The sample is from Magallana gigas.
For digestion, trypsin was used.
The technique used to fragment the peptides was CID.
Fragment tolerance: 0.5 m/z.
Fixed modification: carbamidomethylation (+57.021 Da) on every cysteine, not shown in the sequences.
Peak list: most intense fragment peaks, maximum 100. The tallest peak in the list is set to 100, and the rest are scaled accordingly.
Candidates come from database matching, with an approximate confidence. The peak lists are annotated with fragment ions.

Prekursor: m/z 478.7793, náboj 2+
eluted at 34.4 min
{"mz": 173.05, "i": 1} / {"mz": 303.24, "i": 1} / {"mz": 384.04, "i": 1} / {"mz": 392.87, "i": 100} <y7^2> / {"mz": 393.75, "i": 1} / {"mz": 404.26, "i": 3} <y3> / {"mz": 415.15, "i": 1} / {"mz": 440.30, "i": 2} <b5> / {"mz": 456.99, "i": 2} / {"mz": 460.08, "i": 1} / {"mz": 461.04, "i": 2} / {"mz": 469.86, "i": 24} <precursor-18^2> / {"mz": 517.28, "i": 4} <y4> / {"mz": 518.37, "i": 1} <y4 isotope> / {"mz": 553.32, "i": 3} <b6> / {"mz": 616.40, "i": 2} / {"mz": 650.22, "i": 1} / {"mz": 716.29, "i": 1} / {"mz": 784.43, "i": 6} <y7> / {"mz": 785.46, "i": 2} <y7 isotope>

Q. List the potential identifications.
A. ATPAVLTQR
ID confidence: high, 99%

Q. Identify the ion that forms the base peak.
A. Identity of m/z 392.87: y7^2 - the last 7 residues (PAVLTQR), charge 2+.

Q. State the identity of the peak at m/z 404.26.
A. m/z 404.26 is identified as y3, representing the last 3 residues (TQR), charge 1+.

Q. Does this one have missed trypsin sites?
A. None present.

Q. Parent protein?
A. Uncharacterized protein (A0A8W8I7E6), residues 49 to 57; it is shared, with other genes numbering 1.